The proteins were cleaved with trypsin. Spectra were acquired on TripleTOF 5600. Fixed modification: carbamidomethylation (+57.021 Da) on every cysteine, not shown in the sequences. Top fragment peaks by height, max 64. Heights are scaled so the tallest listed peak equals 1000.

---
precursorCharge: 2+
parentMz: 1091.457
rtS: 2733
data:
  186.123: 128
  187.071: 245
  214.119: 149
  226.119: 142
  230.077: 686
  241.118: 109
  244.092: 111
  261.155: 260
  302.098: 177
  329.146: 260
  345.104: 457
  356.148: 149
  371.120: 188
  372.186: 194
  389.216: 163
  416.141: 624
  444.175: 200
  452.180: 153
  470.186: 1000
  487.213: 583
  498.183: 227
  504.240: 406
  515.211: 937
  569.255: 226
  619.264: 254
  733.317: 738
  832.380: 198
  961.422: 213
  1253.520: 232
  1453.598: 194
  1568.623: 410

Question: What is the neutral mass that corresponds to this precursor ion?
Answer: 2180.899 Da = 2 × (m/z − 1.00728).

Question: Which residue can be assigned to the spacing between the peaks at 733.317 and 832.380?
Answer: Observed difference: 99.063. Matching residue: valine (V). Residue mass: 99.068.

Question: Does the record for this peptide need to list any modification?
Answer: No reportable modification.

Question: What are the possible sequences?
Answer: ADDNVVDAEYEEVNDDQNK (almost certain, 99%)

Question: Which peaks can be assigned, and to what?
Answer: y(2) = 261.155, y(3) = 389.216, y(4) = 504.240, y(5) = 619.264, y(6) = 733.317, y(7) = 832.380, y(8) = 961.422, y(10) = 1253.520, y(12) = 1453.598, y(13) = 1568.623, b(2) = 187.071, b(3) = 302.098, b(4) = 416.141, b(5) = 515.211, y(3)-NH3 = 372.186, y(4)-NH3 = 487.213, b(5)-NH3 = 498.183, internal NV-CO = 186.123, internal NV = 214.119, internal DN = 230.077, internal DQ = 244.092, internal DNV = 329.146, internal DDN = 345.104, internal DDNV = 444.175

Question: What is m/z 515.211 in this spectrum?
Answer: The peak at m/z 515.211 comes from b(5), that is, the first 5 residues (ADDNV), charge 1+.

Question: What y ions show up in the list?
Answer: y2, y3, y4, y5, y6, y7, y8, y10, y12 and y13.